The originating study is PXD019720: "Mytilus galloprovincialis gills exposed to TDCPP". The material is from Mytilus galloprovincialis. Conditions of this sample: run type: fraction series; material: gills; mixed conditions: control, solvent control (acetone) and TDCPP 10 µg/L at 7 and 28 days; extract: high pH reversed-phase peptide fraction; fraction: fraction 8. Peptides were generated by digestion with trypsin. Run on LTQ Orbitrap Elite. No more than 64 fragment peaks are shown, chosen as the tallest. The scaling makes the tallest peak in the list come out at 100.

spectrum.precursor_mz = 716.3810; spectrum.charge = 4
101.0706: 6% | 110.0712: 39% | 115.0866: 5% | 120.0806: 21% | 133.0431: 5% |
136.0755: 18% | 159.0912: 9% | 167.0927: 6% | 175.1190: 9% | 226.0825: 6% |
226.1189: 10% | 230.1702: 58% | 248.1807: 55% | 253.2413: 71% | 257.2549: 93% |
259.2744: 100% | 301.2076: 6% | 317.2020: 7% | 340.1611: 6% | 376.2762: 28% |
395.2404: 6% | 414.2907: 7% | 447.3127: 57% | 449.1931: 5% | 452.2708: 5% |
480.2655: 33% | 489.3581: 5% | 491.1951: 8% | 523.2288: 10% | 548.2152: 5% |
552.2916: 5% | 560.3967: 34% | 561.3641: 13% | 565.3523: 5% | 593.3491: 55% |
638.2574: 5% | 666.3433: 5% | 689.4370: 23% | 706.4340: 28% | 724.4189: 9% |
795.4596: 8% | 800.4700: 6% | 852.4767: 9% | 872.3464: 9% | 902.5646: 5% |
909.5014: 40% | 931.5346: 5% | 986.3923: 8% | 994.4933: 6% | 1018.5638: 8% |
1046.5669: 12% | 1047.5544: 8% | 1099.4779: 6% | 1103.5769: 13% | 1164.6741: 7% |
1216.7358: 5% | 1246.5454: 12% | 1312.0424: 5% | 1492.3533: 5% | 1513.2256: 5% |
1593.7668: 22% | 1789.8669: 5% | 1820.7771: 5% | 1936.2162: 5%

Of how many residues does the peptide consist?
It has 22 residues.

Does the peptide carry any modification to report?
Yes, the peptide has a TMT 6/10/11-plex tag on the N-terminus and a TMT 6/10/11-plex tag on K22.

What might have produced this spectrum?
(+229.16)-AIFYAGGHGPMFDLPQNQEIAK(+229.16)
Posterior probability: 99%
Close rivals: none

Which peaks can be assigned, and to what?
mz,ion
101.07,Imm-Q
110.07,Imm-H
120.08,Imm-F
136.08,Imm-Y
230.17,tag ion
301.21,b1
340.16,internal PQN
376.28,y1
414.29,b2
447.31,y2
491.20,internal PMFD
552.29,b9++
560.40,y3
561.36,b3
666.34,b11++
689.44,y4
724.42,b4
795.46,b5
800.47,y5-NH3
852.48,b6
909.50,b7
931.53,y6
1018.56,a8
1046.57,b8
1103.58,b9
1593.77,b13